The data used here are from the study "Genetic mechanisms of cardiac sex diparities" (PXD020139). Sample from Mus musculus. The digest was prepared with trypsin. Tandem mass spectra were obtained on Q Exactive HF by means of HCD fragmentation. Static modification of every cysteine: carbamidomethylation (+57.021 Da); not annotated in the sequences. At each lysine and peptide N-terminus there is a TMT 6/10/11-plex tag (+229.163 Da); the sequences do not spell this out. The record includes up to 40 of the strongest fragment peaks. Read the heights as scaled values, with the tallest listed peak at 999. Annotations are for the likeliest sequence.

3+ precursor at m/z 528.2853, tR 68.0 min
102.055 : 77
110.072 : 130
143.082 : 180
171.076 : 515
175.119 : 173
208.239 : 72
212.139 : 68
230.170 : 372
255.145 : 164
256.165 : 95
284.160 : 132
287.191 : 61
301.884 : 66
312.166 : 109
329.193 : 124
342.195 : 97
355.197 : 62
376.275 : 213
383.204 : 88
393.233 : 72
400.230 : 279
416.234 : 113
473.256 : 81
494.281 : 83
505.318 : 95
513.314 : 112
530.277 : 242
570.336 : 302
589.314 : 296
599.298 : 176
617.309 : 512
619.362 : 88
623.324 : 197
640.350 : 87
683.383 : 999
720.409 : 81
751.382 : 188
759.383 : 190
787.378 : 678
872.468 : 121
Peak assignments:
175.119,y(1) +R
329.193,y(3) +GP
400.230,y(4) +A
513.314,y(5) +I
570.336,y(6) +G
683.383,y(7) +P[Oxidation]
342.195,y(7)++
287.191,b(1) +G
416.234,b(2) +E
473.256,b(3) +G
530.277,b(4) +G
617.309,b(5) +S
787.378,b(7) +P[Oxidation]G
255.145,y(2)-NH3
312.166,y(3)-NH3
383.204,y(4)-NH3
599.298,b(5)-H2O
589.314,a(5)
759.383,a(7)
143.082,internal P[Oxidation]G-CO
171.076,internal P[Oxidation]G
284.160,internal P[Oxidation]GL
355.197,internal P[Oxidation]GIA
102.055,imm. E
230.170,whole tag
Top hit: GEGGSP[Oxidation]GLP[Oxidation]GIAGPR (moderate)